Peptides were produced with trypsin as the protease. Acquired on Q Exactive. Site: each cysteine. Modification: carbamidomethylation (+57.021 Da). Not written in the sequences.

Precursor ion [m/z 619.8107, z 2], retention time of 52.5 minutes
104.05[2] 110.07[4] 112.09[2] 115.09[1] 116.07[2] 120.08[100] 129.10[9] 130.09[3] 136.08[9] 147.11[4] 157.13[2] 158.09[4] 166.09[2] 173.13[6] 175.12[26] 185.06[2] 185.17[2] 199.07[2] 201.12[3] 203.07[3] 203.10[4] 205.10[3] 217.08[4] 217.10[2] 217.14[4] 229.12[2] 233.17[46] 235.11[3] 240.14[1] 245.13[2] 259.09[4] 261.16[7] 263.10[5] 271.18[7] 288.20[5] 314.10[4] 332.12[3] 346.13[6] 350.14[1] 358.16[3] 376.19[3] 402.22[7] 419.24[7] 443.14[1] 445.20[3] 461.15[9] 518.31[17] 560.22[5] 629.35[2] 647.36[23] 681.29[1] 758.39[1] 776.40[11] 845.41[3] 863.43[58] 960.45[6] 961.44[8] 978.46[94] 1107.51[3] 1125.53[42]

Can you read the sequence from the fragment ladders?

The neutral mass is 1237.607 Da for the 2+ precursor at m/z 619.8107.

y ions in order from the C-terminus, measured from water plus a proton (19.018):
y1 175.12: +156.10 = R
y2 288.20: +113.08 = L/I
y3 419.24: +131.04 = M
y4 518.31: +99.07 = V
y5 647.36: +129.05 = E
y6 776.40: +129.04 = E
y7 863.43: +87.03 = S
y8 978.46: +115.03 = D
y9 1125.53: +147.07 = F
Interval from the last y ion to the full peptide (MH+): 113.08 = L/I

b series, reading in from the N-terminus, initial value a proton (1.007):
b2 261.16: +260.15 = a gap that fits F + L/I (order open)
b3 376.19: +115.03 = D

The assignment is IFDSEEVMLR, and calculation gives its mass as 1237.601 Da. The masses do not tell L from I, so that choice is not read from the ladders.

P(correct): 99%
Annotated peaks:
* 104.05 = imm M
* 112.09 = imm R-NH3
* 120.08 = imm F
* 158.09 = y1-NH3
* 175.12 = y1
* 185.06 = internal DS-H2O
* 201.12 = internal EV-CO
* 203.07 = internal DS
* 217.14 = internal ML-CO
* 229.12 = internal EV
* 233.17 = a2
* 235.11 = internal FD-CO
* 245.13 = internal ML
* 259.09 = internal EE
* 261.16 = b2
* 263.10 = internal FD
* 271.18 = y2-NH3
* 288.20 = y2
* 346.13 = internal SEE
* 350.14 = internal FDS
* 358.16 = internal EEV
* 376.19 = b3
* 402.22 = y3-NH3
* 419.24 = y3
* 445.20 = internal SEEV
* 461.15 = internal DSEE
* 518.31 = y4
* 629.35 = y5-H2O
* 647.36 = y5
* 758.39 = y6-H2O
* 776.40 = y6
* 845.41 = y7-H2O
* 863.43 = y7
* 960.45 = y8-H2O
* 961.44 = y8-NH3
* 978.46 = y8
* 1107.51 = y9-H2O
* 1125.53 = y9